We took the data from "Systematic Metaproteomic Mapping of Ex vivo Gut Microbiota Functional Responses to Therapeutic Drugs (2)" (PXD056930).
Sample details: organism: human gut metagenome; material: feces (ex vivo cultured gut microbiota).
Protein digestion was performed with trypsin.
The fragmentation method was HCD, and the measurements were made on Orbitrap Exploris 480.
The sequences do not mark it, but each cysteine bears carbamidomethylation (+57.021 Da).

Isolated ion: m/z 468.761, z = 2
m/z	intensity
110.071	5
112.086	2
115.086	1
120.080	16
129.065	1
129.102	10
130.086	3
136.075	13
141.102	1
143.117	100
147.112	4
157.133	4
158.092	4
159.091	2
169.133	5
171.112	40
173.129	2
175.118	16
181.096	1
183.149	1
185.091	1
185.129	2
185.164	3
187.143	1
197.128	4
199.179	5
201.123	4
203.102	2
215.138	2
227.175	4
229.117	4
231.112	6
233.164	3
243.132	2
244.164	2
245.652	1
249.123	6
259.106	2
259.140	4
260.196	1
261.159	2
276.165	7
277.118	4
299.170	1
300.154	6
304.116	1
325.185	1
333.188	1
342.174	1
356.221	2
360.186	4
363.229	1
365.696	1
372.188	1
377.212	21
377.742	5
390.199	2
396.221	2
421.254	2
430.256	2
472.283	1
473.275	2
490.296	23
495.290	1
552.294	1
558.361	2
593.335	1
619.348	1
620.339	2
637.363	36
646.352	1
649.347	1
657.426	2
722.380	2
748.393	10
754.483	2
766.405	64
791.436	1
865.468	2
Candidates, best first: {"AVEFLTTR": "confident"}
Mods: none
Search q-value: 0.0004
Order not fixed by the main ion series: none
Assigned peaks: {"imm R-NH3": 112.09, "imm F": 120.08, "a2": 143.12, "y1-NH3": 158.09, "b2": 171.11, "y1": 175.12, "int TT-H2O": 185.09, "int LT-CO": 187.14, "int LT-H2O": 197.13, "int VE-CO": 201.12, "int TT": 203.10, "int LT": 215.14, "int VE": 229.12, "int FL-CO": 233.16, "y4 2+": 245.65, "int EF-CO": 249.12, "int EF-H2O": 259.11, "y2-NH3": 259.14, "int FL": 261.16, "y2": 276.17, "int EF": 277.12, "b3": 300.15, "y3-NH3": 360.19, "int EFL-H2O": 372.19, "y3": 377.21, "int EFL": 390.20, "y4-H2O": 472.28, "y4": 490.30, "y5-H2O": 619.35, "y5-NH3": 620.34, "y5": 637.36, "y6-H2O": 748.39, "y6": 766.41, "y7": 865.47}